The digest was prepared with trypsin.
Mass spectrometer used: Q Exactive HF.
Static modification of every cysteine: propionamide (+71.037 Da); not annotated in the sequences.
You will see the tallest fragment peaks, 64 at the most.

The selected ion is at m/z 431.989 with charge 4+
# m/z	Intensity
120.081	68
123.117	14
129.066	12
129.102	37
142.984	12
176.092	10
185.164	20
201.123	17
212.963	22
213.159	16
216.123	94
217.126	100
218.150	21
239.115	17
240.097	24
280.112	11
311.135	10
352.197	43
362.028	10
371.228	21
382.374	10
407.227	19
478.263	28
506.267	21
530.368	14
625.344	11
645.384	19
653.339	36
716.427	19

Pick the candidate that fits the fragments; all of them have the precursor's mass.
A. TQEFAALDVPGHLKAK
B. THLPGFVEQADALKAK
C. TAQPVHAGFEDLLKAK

Answer: B (THLPGFVEQADALKAK). Compare the matched b and y ions: 1 for A, 9 for B and 1 for C.

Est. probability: 99%
Fragment annotation: 218.15 (y2), 530.37 (y5), 645.38 (y6), 716.43 (y7), 407.23 (y11^3+), 239.12 (b2), 352.20 (b3), 506.27 (b5), 653.34 (b6), 129.10 (y1-H2O), 201.12 (y2-NH3), 478.26 (y9-H2O^2+), 216.12 (b4-H2O^2+), 625.34 (a6), 120.08 (imm(F))